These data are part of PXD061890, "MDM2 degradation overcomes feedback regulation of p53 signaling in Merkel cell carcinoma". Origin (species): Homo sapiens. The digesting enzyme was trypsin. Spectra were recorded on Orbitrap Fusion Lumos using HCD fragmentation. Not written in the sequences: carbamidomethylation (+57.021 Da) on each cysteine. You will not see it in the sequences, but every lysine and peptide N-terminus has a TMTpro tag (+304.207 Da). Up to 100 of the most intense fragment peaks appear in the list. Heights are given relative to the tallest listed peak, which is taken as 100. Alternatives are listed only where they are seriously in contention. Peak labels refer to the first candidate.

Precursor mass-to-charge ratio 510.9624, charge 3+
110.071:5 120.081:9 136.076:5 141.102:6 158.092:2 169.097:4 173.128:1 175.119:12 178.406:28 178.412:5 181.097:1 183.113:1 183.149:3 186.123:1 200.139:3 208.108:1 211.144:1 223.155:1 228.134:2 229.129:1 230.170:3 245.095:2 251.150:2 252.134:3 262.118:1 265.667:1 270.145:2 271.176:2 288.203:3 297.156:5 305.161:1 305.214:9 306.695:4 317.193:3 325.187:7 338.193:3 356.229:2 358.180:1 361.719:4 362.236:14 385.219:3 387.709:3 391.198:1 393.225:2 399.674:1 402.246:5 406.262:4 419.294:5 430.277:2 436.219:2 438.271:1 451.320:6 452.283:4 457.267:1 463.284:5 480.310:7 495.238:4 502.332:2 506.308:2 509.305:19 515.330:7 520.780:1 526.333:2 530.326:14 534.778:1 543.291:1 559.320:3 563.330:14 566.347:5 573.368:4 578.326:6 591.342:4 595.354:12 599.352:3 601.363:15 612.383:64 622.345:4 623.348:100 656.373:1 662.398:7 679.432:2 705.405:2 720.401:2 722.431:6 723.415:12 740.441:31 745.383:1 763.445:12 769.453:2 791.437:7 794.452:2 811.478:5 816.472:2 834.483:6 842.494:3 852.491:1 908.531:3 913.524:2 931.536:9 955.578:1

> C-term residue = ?
It is arginine (R).

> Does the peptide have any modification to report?
No.

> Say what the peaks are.
y1 175.119, y2 288.203, y3 402.246, y4 515.330, y5 612.383, y5++ 306.695, y6 740.441, y7 811.478, y8 908.531, b1 362.236, b2 509.305, b3 623.348, b4 720.401, b5 791.437, y1-NH3 158.092, y2-NH3 271.176, y3-NH3 385.219, y6-NH3 723.415, y7-NH3 794.452, a3 595.354, a5 763.445, int PA-CO 141.102, int PA 169.097, int PL-CO 183.149, int LN-CO 200.139, int PL 211.144, int LN 228.134, int FN 262.118, int PAQ 297.156, int PLN 325.187, int PLNI 438.271, Imm-F 120.081, cleaved tag 305.214

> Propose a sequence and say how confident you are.
GFNPAQPLNIR
Estimated probability: 0.99

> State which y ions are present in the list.
y1, y2, y3, y4, y5, y6, y7 and y8.

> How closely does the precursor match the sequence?
The mass error is +1.0 ppm, as the calculated m/z is 510.9619.